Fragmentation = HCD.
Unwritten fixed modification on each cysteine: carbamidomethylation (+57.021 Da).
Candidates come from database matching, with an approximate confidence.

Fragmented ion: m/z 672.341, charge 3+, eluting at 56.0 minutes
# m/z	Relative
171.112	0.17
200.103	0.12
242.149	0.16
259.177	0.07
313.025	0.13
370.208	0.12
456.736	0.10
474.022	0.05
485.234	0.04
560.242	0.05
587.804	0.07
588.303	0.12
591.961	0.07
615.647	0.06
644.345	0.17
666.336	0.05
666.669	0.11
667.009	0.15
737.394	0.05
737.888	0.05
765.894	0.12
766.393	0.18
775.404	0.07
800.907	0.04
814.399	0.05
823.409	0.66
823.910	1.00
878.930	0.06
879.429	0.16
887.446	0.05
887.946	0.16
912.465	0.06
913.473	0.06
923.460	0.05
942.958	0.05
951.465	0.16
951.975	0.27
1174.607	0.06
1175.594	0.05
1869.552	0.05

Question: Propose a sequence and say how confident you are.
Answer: LGAQN(deam)GWLYVHSAVANWK (99%)

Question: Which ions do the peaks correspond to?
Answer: b2 = 171.112, int. AQ = 200.103, b3 = 242.149, b4 = 370.208, y8²⁺ = 456.736, b5 = 485.234, y10²⁺ = 587.804, y15³⁺ = 591.961, y11²⁺ = 644.345, p-H2O³⁺ = 666.336, p-NH3³⁺ = 666.669, p-NH3³⁺ M+1 = 667.009, y13²⁺ = 765.894, y13²⁺ M+1 = 766.393, y7 = 775.404, y14-H2O²⁺ = 814.399, y14²⁺ = 823.409, y14²⁺ M+1 = 823.910, y15-NH3²⁺ = 878.930, y8 = 912.465, y8 M+1 = 913.473, y17-NH3²⁺ = 942.958, y17²⁺ = 951.465, y17²⁺ M+1 = 951.975, y10 = 1174.607